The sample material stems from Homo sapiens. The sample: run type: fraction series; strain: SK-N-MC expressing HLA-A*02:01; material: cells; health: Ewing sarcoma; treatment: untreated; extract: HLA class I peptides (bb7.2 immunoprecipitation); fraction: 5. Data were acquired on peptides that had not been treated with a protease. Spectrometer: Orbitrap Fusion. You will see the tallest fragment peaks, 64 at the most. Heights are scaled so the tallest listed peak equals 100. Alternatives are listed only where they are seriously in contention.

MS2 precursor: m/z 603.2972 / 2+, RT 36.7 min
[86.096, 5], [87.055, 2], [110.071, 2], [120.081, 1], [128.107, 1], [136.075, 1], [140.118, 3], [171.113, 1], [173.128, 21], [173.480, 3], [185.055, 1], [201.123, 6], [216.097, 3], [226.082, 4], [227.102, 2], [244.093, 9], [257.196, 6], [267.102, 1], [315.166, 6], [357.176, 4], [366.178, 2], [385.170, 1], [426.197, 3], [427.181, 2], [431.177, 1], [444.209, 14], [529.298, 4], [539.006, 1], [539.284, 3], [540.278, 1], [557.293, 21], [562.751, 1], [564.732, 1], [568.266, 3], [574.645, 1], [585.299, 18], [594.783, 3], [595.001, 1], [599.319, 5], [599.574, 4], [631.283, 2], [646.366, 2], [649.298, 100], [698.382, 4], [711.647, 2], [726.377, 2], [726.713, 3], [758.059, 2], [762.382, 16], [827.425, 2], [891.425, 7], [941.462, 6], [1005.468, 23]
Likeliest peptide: SINEIPERTM(ox)
Conf.: almost certain, 99%
Share of listed intensity explained: 83%
Measured neutral mass: 1204.580 Da
Order not fixed by the main ion series: S1-I2, P6-R8, T9-M10
Labelled peaks: 649.30 (y5) | 1005.47 (y8) | 173.13 (a2) | 557.29 (b5) | 585.30 (y5-CH4SO) | 762.38 (y6) | 444.21 (b4) | 244.09 (int(NE)) | 891.43 (y7) | 201.12 (b2) | 315.17 (b3) | 86.10 (imm(L/I)) | 357.18 (int(INE)) | 226.08 (int(NE-H2O)) | 698.38 (y6-CH4SO) | 529.30 (a5) | 216.10 (int(NE-CO)) | 539.28 (b5-H2O) | 426.20 (b4-H2O) | 594.78 (p-NH3 2+) | 827.43 (y7-CH4SO) | 631.28 (y5-H2O) | 427.18 (b4-NH3) | 227.10 (int(PE)) | 87.06 (imm(N)) | 267.10 (y2)